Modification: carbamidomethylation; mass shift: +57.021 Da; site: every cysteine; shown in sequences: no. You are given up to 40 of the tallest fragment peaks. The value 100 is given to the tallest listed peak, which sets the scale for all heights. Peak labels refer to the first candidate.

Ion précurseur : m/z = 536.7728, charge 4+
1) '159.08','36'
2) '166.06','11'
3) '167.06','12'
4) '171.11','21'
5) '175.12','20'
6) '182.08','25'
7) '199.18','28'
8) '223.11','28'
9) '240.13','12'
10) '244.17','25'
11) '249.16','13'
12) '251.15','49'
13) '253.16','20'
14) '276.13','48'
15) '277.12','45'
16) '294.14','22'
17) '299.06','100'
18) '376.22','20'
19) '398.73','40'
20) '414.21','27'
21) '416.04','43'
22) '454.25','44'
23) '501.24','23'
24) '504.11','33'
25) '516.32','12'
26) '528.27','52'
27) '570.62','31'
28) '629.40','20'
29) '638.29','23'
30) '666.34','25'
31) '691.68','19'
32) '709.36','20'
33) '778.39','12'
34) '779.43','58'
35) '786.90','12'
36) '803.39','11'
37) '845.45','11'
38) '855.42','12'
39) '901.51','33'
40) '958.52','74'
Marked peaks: 294.14: y2+ +QF | 803.39: y6+ | 666.34: y11++ | 786.90: y13++ +LQ | 855.42: y14++ +H | 570.62: y14+++ | 691.68: y17+++ +SYI | 159.08: b2+ +AS | 276.13: y2-H2O+ | 277.12: y2-NH3+ | 528.27: y8-NH3++ | 778.39: y13-NH3++ | 414.21: internal YIH | 501.24: internal SYIH
Likeliest peptide: ASYIHLQGSDLRPQFHQF 90%
Modified residues: none
Explained intensity: 32%
From protein: Serine/threonine-protein phosphatase 5 (PPP5C, P53041)
Precursor neutral mass: 2143.062 Da
Order taken from the database: Y3-I4, L6-Q7, G8-R12, P13-H16, Q17-F18

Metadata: Source species: Homo sapiens. The spectra were recorded with HCD fragmentation.